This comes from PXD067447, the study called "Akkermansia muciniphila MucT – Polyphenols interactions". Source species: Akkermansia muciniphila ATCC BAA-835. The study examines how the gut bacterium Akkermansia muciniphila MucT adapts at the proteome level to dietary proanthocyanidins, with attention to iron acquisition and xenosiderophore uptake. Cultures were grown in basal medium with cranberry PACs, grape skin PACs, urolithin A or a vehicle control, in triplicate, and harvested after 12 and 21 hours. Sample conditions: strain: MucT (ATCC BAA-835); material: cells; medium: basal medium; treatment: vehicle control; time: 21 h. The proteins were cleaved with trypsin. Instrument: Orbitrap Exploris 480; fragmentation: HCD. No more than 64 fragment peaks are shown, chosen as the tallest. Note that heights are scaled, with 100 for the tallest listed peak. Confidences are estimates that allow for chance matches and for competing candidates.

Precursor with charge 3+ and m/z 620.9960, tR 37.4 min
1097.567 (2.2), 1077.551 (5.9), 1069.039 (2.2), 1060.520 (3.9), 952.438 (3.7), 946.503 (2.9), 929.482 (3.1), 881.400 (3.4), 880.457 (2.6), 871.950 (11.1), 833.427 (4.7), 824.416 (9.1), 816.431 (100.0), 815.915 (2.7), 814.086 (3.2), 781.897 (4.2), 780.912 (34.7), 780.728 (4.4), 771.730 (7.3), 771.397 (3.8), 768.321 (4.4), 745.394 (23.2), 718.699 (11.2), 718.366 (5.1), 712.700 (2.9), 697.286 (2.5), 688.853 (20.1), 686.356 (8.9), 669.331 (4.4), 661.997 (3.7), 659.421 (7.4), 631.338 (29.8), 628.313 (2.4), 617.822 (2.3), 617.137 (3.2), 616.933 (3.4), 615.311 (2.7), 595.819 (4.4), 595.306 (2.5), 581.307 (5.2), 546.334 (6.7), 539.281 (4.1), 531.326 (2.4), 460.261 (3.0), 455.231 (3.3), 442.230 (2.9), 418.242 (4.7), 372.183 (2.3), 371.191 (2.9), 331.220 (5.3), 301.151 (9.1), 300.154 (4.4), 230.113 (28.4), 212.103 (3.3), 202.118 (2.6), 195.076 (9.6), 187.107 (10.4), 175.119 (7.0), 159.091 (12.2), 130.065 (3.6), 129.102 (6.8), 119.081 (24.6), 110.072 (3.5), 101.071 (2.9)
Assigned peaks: 175.119 y1 +R; 331.220 y2 +R; 460.261 y3 +E; 686.356 y5 +PE; 833.427 y6 +F; 946.503 y7 +I; 1077.551 y8 +M; 539.281 y8++; 595.819 y9++ +L; 631.338 y10++ +A; 688.853 y11++ +D; 745.394 y12++ +L; 780.912 y13++ +A; 816.431 y14++ +A; 880.457 y15++ +Q; 230.113 b2 +TQ; 301.151 b3 +A; 372.183 b4 +A; 669.331 y5-NH3; 929.482 y7-NH3; 1060.520 y8-NH3; 871.950 y15-NH3++; 212.103 b2-H2O; 202.118 a2; 615.311 p-NH3+++; 300.154 internal ALD; 371.191 internal AALD; 101.071 Q immonium
Best candidate: TQAALDALMIFPEERR
Chance of being right: 0.99
Calculated mass: 1859.9564 Da
Explained intensity: 64%
Backbone bonds with an ion: 14 of 15
Source protein: Polyprenyl synthetase (Amuc_1264, B2URK4)
Protein positions: 267-282
Organism: Akkermansia muciniphila